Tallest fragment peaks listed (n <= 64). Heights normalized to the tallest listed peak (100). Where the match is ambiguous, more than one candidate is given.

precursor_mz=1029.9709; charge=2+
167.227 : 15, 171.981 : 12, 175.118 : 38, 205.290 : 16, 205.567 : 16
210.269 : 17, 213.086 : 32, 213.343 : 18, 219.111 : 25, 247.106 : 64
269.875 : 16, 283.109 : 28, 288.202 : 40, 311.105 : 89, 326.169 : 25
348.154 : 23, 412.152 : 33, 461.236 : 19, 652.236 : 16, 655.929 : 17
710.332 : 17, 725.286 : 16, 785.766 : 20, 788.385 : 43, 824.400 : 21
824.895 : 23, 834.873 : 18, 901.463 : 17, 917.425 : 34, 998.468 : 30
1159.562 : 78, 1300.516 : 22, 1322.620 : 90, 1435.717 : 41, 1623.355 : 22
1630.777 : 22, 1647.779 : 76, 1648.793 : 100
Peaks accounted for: 1648.79 y13+i, 1322.62 y10, 311.11 b2, 1159.56 y9, 1647.78 y13, 247.11 b2-64, 788.39 y6, 1435.72 y11, 288.20 y2, 175.12 y1, 917.43 y7, 412.15 b3, 213.09 internal-PD, 283.11 a2, 326.17 internal-PDL, 348.15 b3-64, 824.90 y13^2+i, 1630.78 y13-17, 824.40 y13^2
Top hit: M[+15.9949]YTPDLYKNENQEEIR [99%]
PTMs: oxidation on M1
Formula: C88H135N23O32S
Precursor mass error: -4.5 ppm
Cleavages seen: 9 of 15
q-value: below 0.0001
From protein: Negative transcriptional regulator (Fjoh_0220, A5FNG6)
Species: Flavobacterium johnsoniae
Stretches of unproven order: M1-Y2, P4-D5, K8-N9, N11-E14

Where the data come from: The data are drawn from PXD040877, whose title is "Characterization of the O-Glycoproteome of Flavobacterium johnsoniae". The sample was prepared from Flavobacterium johnsoniae UW101. Enzyme: trypsin. Data were collected on Orbitrap Fusion Lumos.